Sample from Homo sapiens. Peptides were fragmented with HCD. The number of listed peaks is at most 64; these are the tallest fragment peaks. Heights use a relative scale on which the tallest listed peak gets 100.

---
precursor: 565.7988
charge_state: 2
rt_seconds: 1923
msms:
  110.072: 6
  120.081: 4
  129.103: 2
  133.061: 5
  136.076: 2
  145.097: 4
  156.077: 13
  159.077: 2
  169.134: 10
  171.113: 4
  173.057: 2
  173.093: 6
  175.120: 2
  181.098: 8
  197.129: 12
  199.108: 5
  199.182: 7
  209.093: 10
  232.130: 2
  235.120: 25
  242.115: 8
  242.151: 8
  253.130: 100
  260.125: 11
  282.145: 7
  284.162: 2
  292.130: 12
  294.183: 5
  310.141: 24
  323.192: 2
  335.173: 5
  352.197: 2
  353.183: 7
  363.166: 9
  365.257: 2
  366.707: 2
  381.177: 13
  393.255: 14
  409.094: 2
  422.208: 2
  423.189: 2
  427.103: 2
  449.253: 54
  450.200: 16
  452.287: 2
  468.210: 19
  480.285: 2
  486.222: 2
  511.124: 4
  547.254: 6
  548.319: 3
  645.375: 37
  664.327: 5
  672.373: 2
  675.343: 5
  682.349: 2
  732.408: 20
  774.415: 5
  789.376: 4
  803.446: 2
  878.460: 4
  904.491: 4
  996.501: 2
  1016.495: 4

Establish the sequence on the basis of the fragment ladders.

For precursor m/z 565.7988 and charge 2+: neutral mass 1129.583 Da.

y ions in order from the C-terminus, measured from water plus a proton (19.018):
y1 156.077: +137.059 = H
y2 253.130: +97.053 = P
y3 352.197: +99.067 = V
y4 449.253: +97.056 = P
y5 548.319: +99.066 = V
y6 645.375: +97.056 = P
y7 732.408: +87.033 = S
y8 803.446: +71.038 = A
y9 904.491: +101.045 = T
MH+ exceeds the last y ion by 226.10, corresponding to a gap consistent with E + P

The b series goes from the N-terminus, and its starting value is a proton (1.007):
b 486.222: +485.215 = a stretch that the mass alone does not identify
b 682.349: +196.127 = a gap consistent with P + V
b 878.460: +196.111 = a gap consistent with P + V
Gap between the last b ion and the whole peptide (MH+, less water): 234.12 = a gap consistent with A + Y, or F + S, or H + P

Putting the steps together: [226.10]TASPVPVPH. This is not a full sequence.

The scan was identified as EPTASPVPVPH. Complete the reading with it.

EP accounts for the 226.10 gap (calc. 226.095).
Whole peptide: calculated 1129.577 Da, measured 1129.583.

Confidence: secure
What each peak is:
- y1, 156.08
- y2, 253.13
- y3, 352.20
- y4, 449.25
- y5, 548.32
- y6, 645.38
- y6²⁺, 323.19
- y7, 732.41
- y7²⁺, 366.71
- y8, 803.45
- y9, 904.49
- b5, 486.22
- b7, 682.35
- b9, 878.46
- y2-H2O, 235.12
- b2-H2O, 209.09
- b3-H2O, 310.14
- b4-H2O, 381.18
- b5-H2O, 468.21
- b7-H2O, 664.33
- a2, 199.11
- int. TA-CO, 145.10
- int. AS, 159.08
- int. PV-CO, 169.13
- int. TA, 173.09
- int. PV, 197.13
- int. TAS-H2O, 242.12
- int. TAS, 260.13
- int. SPV, 284.16
- int. PVP, 294.18
- imm. H, 110.07